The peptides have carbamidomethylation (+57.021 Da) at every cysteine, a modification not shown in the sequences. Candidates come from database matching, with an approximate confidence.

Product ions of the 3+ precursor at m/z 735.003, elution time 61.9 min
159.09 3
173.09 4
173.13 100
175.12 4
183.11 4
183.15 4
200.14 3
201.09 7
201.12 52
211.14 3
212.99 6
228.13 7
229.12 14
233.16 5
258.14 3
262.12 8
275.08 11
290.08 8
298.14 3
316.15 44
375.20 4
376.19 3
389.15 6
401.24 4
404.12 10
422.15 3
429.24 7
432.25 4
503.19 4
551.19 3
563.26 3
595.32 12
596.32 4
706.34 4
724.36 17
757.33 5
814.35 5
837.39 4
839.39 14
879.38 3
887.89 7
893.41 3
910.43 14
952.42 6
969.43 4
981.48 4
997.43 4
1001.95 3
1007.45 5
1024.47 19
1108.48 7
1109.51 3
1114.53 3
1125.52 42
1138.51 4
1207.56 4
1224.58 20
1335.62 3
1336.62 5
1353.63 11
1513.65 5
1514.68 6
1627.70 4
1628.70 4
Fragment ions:
y3 +REK	432.25
y4 +Y	595.32
y5 +E	724.36
y6 +D	839.39
y7 +A	910.43
y8 +N	1024.47
y9 +T	1125.52
y9(2+)	563.26
y10 +V	1224.58
y11 +E	1353.63
y12 +C	1513.65
y12(2+)	757.33
y13 +N	1627.70
y13(2+)	814.35
y14(2+) +F	887.89
y16(2+) +DL	1001.95
b2 +SL	201.12
b3 +D	316.15
b4 +L	429.24
y2-H2O	258.14
y5-H2O	706.34
y7-NH3	893.41
y8-NH3	1007.45
y9-NH3	1108.48
y10-NH3	1207.56
y11-H2O	1335.62
y14-NH3(2+)	879.38
b2-H2O	183.11
b3-H2O	298.14
a2	173.13
a4	401.24
int. LD	229.12
int. FN	262.12
int. NC	275.08
int. CE	290.08
int. LFN	375.20
int. CEV	389.15
int. NCE	404.12
int. FNC	422.15
int. NCEV	503.19
int. FNCE	551.19
y11-H2O+i	1336.62
y13+i	1628.70
Candidates: {"SLDLFNCEVTNADEYREK": "confident, 99%"}
Formula: C93H143N25O35S | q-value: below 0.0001 | Neutral mass: 2201.987 Da | Stretches of unproven order: S1-L2, R16-K18

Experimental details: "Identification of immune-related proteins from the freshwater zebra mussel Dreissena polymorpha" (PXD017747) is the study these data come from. Material from Dreissena polymorpha was analysed. Enzyme used for proteolysis: trypsin. The data come from Q Exactive HF.